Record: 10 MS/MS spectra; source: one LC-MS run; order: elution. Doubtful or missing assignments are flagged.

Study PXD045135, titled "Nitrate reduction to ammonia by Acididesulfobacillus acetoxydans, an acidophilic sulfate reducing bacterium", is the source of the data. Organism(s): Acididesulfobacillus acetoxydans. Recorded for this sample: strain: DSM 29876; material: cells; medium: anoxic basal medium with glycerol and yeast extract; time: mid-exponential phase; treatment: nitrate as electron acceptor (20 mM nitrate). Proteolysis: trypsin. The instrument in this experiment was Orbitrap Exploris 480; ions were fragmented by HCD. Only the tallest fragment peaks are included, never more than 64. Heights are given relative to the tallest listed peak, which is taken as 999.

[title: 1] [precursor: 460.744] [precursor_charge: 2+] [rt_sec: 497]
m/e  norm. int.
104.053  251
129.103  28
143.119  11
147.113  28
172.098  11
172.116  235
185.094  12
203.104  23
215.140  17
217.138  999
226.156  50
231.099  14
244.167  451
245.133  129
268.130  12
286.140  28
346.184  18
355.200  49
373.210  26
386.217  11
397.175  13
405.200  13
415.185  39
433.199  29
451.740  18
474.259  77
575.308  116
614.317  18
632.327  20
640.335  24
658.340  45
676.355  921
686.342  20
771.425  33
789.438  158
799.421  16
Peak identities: 104.05 immonium M, 129.10 y1-H2O, 147.11 y1, 185.09 int. TT-H2O, 203.10 int. TT, 215.14 int. IT, 217.14 a2, 226.16 y2-H2O, 231.10 int. TE, 244.17 y2, 245.13 b2, 346.18 b3, 355.20 y3-H2O, 373.21 y3, 386.22 y7-H2O 2+, 433.20 int. TTTE, 451.74 prec-H2O 2+, 474.26 y4, 575.31 y5, 658.34 y6-H2O, 676.36 y6, 771.43 y7-H2O, 789.44 y7
Candidate: MITTTEPK (confidence 99%)
Calculated monoisotopic mass: 919.4685 Da; Explained intensity: 88%

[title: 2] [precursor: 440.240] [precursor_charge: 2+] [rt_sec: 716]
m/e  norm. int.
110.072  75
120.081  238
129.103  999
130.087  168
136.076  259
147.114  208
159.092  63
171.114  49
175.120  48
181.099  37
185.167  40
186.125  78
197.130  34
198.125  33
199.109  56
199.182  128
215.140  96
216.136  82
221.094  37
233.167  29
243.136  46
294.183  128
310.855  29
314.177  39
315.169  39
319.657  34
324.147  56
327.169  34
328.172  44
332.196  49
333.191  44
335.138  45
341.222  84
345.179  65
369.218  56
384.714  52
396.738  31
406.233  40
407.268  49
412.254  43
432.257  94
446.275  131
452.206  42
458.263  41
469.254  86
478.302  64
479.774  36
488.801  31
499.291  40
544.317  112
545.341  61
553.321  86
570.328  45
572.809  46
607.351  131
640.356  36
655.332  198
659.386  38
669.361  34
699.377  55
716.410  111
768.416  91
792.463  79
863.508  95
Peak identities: 136.08 immonium Y, 175.12 y1, 221.09 b2, 333.19 y3, 335.14 b3, 446.28 y4, 545.34 y5, 659.39 y6, 699.38 y7-NH3, 716.41 y7
Candidate: YGNVLASR (confidence 90%)
Calculated monoisotopic mass: 878.4610 Da; Explained intensity: 15%
Likely interfering peptide: SKELAGKEALFK, charge 3, m/z 440.92; its peaks: 147.11 y1, 216.14 b2, 294.18 y2, 345.18 b3, 407.27 y3, 458.26 b4, 607.35 y5, 792.46 y7, 863.51 y8

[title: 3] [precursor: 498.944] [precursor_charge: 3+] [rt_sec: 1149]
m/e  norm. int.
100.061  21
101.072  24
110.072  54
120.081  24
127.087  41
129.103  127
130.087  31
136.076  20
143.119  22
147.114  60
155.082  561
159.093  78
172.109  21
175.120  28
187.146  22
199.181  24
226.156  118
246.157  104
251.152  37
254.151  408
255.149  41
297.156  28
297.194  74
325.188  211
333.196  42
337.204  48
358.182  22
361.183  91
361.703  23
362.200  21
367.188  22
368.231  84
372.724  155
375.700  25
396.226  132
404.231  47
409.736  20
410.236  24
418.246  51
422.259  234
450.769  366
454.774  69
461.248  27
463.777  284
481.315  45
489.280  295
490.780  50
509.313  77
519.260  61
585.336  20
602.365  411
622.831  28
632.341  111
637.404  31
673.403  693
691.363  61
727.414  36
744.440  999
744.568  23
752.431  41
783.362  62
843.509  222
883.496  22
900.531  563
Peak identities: 101.07 immonium Q, 110.07 immonium H, 129.10 y1-H2O, 130.09 y1-NH3, 147.11 y1, 159.09 immonium W, 251.15 b2, 333.20 y2, 367.19 b6-NH3 2+, 375.70 b6 2+, 404.23 y3, 461.25 y11 3+, 519.26 y4, 622.83 y10 2+, 632.34 y5, 691.36 y11 2+, 727.41 y6-H2O
Candidate: LHKNQEILDAWK (confidence 90%)
Calculated monoisotopic mass: 1493.7991 Da; Explained intensity: 11%

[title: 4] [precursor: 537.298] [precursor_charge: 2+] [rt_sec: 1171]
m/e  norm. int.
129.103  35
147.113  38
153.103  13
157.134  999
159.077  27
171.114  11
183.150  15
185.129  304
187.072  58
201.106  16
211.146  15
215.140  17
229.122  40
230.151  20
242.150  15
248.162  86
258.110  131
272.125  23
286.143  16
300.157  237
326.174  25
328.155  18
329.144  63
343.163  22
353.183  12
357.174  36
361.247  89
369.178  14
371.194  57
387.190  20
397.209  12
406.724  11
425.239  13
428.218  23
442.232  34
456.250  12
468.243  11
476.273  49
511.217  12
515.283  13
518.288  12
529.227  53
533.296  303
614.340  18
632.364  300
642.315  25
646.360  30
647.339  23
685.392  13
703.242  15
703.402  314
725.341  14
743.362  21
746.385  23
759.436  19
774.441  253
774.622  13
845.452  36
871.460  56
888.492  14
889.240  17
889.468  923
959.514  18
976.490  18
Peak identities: 129.10 y1-H2O, 147.11 y1, 157.13 a2, 159.08 int. DA-CO, 171.11 int. AV, 185.13 b2, 187.07 int. DA, 215.14 int. LT, 230.15 y2-H2O, 242.15 int. AAV, 248.16 y2, 258.11 int. DAA, 272.13 int. VGD, 286.14 int. GDL, 300.16 b3, 343.16 int. AVGD, 353.18 b4-H2O, 361.25 y3, 371.19 b4, 387.19 int. GDLT, 442.23 b5, 476.27 y4, 515.28 y5-H2O, 533.30 y5, 632.36 y6, 685.39 y7-H2O, 703.40 y7, 774.44 y8, 871.46 y9-H2O, 889.47 y9
Candidate: AIDAAVGDLTK (confidence 99%)
Calculated monoisotopic mass: 1072.5764 Da; Explained intensity: 86%

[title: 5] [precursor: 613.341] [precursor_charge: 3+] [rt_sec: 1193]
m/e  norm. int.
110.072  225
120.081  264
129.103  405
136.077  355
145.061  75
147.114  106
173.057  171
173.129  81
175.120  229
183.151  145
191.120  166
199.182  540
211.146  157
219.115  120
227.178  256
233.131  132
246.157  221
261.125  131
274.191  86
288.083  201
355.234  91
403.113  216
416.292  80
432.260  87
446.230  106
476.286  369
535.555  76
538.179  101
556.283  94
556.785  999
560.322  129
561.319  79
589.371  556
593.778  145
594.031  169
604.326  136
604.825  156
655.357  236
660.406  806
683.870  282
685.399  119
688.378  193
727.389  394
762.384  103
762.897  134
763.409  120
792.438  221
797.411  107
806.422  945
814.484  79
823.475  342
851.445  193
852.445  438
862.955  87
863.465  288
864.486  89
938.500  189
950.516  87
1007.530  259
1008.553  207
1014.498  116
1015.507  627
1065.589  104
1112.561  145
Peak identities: 110.07 immonium H, 120.08 immonium F, 129.10 y1-H2O, 147.11 y1, 199.18 a2, 227.18 b2, 446.23 y4, 655.36 y12 2+, 683.87 y13 2+, 688.38 b14-NH3 2+, 727.39 y14 2+, 762.90 y15 2+, 797.41 y16-H2O 2+, 806.42 y16 2+, 814.48 y7, 862.96 y17 2+, 1008.55 y9, 1065.59 y10
Candidate: LLSASGPFGGHLVRPSDK (confidence 99%)
Calculated monoisotopic mass: 1836.9846 Da; Explained intensity: 32%
Likely interfering peptide: DGDDYALTTVR, charge 2, m/z 613.29; its peaks: 173.06 b2, 175.12 y1, 274.19 y2, 288.08 b3, 403.11 b4, 476.29 y4, 589.37 y5, 660.41 y6, 823.48 y7, 938.50 y8

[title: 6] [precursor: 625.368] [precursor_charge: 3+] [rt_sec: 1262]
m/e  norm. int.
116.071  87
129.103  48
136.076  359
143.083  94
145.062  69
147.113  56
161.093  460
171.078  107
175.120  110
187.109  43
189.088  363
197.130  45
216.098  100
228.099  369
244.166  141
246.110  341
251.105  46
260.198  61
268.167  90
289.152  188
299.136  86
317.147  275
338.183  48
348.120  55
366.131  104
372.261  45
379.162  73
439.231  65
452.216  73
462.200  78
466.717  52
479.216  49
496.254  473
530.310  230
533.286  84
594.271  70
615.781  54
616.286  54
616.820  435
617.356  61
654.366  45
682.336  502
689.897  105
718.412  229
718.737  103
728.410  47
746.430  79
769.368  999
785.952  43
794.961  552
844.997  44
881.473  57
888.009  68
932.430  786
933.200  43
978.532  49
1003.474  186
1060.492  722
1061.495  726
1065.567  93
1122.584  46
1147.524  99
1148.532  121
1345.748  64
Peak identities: 129.10 y1-H2O, 147.11 y1, 187.11 b2, 244.17 y2, 268.17 b3-H2O, 372.26 y3, 530.31 y14 3+, 654.37 y11 2+, 689.90 y12 2+, 746.43 y13 2+, 785.95 y14-H2O 2+, 794.96 y14 2+, 888.01 y16 2+
Candidate: VSVPLAELRPVPEDKPK (confidence 90%)
Calculated monoisotopic mass: 1873.0673 Da; Explained intensity: 13%
Likely interfering peptide: TSGAYSWGTYR, charge 2, m/z 624.79; its peaks: 175.12 y1, 189.09 b2, 246.11 b3, 317.15 b4, 338.18 y2, 439.23 y3, 496.25 y4, 682.34 y5, 769.37 y6, 932.43 y7, 1060.49 y9, 1147.52 y10

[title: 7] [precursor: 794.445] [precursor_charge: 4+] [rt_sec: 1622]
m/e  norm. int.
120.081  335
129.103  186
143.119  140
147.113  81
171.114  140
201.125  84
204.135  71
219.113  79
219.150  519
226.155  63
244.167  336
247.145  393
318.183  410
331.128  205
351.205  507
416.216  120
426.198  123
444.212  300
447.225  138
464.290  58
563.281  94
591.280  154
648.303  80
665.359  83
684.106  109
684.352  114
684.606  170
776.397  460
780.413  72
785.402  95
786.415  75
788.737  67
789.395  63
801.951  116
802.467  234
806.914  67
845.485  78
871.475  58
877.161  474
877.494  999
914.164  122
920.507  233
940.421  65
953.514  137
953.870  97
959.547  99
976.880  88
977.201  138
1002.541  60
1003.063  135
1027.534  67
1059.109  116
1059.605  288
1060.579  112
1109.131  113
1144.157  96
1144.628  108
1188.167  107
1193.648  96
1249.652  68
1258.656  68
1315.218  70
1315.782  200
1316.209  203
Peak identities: 120.08 immonium F, 129.10 y1-H2O, 147.11 y1, 219.15 a2, 226.16 y2-H2O, 244.17 y2, 247.15 b2, 318.18 b3, 447.23 int. FAVE, 801.95 y16 2+, 845.49 y9, 877.16 y27 3+, 877.49 y27 3+ iso1, 976.88 y30 3+, 1002.54 y20 2+, 1059.11 y21 2+, 1059.61 y21 2+ iso1, 1144.16 y23 2+, 1258.66 b13, 1315.22 y27 2+
Candidate: VFAVEPSASAVLSGKEPGPHKIQGIGAGFVPK (confidence 90%)
Calculated monoisotopic mass: 3173.7237 Da; Explained intensity: 45%

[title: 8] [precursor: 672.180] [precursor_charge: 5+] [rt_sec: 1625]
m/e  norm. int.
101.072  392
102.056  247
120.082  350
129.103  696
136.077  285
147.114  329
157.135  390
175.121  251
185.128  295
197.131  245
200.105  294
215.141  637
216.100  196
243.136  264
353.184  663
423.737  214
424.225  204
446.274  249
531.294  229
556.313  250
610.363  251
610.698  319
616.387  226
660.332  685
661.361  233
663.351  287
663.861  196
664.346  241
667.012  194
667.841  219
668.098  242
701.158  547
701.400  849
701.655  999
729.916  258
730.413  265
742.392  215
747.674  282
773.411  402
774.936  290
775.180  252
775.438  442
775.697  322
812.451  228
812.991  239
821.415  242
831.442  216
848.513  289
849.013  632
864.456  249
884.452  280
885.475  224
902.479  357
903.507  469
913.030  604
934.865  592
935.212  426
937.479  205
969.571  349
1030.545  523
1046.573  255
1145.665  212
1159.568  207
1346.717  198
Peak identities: 101.07 immonium Q, 102.06 a1, 129.10 y1-H2O, 147.11 y1, 215.14 a2, 243.14 b2, 353.18 b3-H2O, 424.23 b4-H2O, 812.99 y16 2+, 831.44 b16 2+, 848.51 y17 2+, 913.03 y18 2+, 969.57 y19 2+
Candidate: ELQANPNRPAAGTVIEAELDKGKGPVATVLVAK (confidence 60%); alternatively anything else (confidence 40%)

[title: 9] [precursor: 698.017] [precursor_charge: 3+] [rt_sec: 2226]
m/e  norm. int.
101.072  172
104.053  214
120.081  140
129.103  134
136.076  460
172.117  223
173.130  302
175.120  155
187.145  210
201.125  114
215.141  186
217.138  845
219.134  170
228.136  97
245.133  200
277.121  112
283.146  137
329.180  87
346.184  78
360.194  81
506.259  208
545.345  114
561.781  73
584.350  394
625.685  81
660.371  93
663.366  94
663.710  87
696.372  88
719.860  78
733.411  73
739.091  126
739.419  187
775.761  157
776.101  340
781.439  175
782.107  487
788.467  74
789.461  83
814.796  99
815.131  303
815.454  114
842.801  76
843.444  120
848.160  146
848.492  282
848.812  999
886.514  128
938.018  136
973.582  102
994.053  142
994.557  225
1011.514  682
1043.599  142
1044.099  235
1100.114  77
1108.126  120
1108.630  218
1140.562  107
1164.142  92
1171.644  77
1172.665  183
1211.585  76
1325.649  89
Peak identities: 104.05 immonium M, 120.08 immonium F, 136.08 immonium Y, 175.12 y1, 187.15 a2, 215.14 b2, 360.19 b3-H2O, 506.26 y8 2+, 561.78 y9-H2O 2+, 719.86 y12 2+, 1011.51 y8, 1140.56 y9, 1211.59 y10, 1325.65 y11
Candidate: LTYFELNAEPAFMDKFR (confidence 90%)
Calculated monoisotopic mass: 2091.0135 Da; Explained intensity: 23%
Likely interfering peptide: MITVQQVITDRDTLAQALKDKIER, charge 4, m/z 697.14; its peaks: 245.13 b2, 346.18 b3, 545.35 y4, 660.37 y5, 788.47 y6

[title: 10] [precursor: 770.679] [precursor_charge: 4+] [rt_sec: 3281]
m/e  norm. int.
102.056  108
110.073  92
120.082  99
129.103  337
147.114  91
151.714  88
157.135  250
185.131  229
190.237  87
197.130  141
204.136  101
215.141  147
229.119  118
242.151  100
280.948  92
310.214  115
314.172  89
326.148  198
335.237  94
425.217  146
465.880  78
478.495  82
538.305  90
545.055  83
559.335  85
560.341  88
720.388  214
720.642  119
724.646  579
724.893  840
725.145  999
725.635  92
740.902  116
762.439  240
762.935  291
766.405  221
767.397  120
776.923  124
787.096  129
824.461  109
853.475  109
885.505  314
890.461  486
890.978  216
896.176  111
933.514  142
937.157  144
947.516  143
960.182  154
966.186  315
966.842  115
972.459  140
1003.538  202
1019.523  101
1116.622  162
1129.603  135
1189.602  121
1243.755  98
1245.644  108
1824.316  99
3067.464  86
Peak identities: 102.06 immonium E, 129.10 y1-H2O, 147.11 y1, 157.14 a2, 185.13 b2, 204.14 y2, 326.15 int. PNN, 425.22 int. PNNV, 560.34 y5, 724.65 y27 4+, 724.89 y27 4+ iso1, 725.15 y27 4+ iso2, 766.41 prec-NH3 4+, 824.46 y23 3+, 890.46 y8, 933.51 y26 3+, 1003.54 y9, 1116.62 y10, 1245.64 y11
Candidate: LAPNNVLTSALKNVNDAVELISQDVKEGK (confidence 90%)
Calculated monoisotopic mass: 3078.6561 Da; Explained intensity: 49%